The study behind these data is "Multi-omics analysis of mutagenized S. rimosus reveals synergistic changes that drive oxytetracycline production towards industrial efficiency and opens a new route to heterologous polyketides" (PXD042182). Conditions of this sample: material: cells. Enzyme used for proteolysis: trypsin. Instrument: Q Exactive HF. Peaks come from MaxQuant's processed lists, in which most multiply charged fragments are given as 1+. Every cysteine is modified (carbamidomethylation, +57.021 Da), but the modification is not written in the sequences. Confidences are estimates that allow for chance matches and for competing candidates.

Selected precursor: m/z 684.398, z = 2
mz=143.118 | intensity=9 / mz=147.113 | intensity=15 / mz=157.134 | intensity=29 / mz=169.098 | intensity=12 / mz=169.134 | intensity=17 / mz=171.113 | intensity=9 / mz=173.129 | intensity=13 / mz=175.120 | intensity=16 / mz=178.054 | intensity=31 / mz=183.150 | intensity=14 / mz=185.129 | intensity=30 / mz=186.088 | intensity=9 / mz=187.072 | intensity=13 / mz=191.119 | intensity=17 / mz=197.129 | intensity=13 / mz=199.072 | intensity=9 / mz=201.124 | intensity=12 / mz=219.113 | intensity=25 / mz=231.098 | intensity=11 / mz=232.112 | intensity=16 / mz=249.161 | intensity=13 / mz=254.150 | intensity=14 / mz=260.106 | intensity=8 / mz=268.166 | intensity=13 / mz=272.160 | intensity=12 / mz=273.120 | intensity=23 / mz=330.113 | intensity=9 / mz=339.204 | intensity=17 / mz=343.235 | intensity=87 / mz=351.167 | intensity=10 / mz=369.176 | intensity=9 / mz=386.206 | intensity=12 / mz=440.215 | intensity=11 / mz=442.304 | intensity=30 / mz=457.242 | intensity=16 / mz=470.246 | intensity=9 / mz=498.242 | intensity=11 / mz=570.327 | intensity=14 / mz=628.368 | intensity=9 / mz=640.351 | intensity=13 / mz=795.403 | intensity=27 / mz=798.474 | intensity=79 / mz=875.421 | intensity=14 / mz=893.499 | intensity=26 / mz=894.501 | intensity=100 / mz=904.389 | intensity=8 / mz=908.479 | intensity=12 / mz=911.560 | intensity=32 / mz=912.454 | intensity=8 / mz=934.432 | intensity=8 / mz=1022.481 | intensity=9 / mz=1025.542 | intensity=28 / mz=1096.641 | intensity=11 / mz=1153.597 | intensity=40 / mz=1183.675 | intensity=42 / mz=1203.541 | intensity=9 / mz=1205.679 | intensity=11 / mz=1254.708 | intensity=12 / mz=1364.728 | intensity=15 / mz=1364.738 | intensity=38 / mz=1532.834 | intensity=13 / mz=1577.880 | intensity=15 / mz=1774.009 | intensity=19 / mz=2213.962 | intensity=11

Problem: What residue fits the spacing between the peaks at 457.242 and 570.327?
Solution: Observed difference: 113.085. Matching residue: leucine or isoleucine (L/I). Residue mass: 113.084.

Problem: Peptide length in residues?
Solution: It has 14 residues.

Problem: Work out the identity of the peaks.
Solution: y1 = 147.113, y3 = 343.235, y4 = 442.304, y6 = 628.368, y8 = 798.474, y9 = 911.560, y11 = 1096.641, y12 = 1183.675, y13 = 1254.708, b2 = 185.129, b3 = 272.160, b5 = 457.242, b6 = 570.327, b3-H2O = 254.150, b5-NH3 = 440.215, b10-H2O = 908.479, a2 = 157.134, internal SGQ = 273.120, internal SGQL = 386.206

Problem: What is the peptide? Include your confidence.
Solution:
- IASGQLLGADVPVK 99%

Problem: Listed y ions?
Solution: y1, y3, y4, y6, y8, y9, y11, y12 and y13.